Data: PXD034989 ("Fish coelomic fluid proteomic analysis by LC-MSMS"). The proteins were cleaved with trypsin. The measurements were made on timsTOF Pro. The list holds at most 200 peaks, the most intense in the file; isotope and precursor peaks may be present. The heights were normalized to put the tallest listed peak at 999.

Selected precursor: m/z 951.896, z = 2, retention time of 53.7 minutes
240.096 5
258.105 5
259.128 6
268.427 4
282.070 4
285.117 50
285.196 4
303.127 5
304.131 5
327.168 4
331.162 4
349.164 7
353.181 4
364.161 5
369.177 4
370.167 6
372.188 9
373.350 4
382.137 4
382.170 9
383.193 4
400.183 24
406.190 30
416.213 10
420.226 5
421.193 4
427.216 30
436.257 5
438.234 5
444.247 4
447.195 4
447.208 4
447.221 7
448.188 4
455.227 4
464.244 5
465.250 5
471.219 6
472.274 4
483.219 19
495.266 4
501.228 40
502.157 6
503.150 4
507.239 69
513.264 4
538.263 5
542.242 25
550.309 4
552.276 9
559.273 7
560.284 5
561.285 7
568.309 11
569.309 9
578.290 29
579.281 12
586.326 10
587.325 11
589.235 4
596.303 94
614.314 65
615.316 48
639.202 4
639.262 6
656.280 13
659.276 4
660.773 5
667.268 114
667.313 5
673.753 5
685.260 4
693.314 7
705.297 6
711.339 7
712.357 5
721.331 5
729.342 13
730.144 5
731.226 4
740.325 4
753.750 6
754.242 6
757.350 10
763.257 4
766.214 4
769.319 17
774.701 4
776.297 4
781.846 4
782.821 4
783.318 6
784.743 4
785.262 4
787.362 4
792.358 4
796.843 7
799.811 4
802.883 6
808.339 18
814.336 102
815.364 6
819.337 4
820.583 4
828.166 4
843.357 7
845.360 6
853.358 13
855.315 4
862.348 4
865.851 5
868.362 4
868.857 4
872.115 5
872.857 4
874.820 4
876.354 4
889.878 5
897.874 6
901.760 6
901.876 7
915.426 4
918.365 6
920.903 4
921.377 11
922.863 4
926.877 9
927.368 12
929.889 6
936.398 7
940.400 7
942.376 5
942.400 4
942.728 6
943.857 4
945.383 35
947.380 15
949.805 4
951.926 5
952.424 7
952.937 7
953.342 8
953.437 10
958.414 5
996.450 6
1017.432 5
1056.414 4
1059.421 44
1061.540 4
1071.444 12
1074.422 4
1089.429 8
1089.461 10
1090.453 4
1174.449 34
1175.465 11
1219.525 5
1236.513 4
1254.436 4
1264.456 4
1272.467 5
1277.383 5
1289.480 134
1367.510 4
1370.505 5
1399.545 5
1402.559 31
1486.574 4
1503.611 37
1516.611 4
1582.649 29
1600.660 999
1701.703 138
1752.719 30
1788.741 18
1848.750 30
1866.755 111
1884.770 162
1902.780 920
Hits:
  GGSTPTIDDNMFC(cam)TGDSK	firm, 99%
PTMs: carbamidomethylation on C13
Formula: C76H119N21O32S2
Explained intensity: 74%
Cleavages seen: 13 of 17
Measured neutral mass: 1901.777 Da
Residues the ladder does not order: G15-K18
Peak assignments: 285.117 b4-H2O | 303.127 b4 | 331.162 y3-H2O | 372.188 a5 | 382.170 b5-H2O | 400.183 b5 | 406.190 y4 | 427.216 int PTID | 483.219 b6-H2O | 501.228 b6 | 507.239 y5 | 542.242 int PTIDD | 596.303 b7-H2O | 614.314 b7 | 615.316 b7 13C | 667.268 y6 | 711.339 b8-H2O | 729.342 b8 | 814.336 y7 | 927.368 y8-H2O | 940.400 b10-H2O | 945.383 y8 | 958.414 b10 | 1059.421 y9 | 1071.444 b11-H2O | 1089.461 b11 | 1174.449 y10 | 1236.513 b12 | 1272.467 y11-NH3 | 1289.480 y11 | 1402.559 y12 | 1486.574 y13-NH3 | 1503.611 y13 | 1582.649 y14-H2O | 1600.660 y14 | 1701.703 y15 | 1788.741 y16 | 1902.780 precursor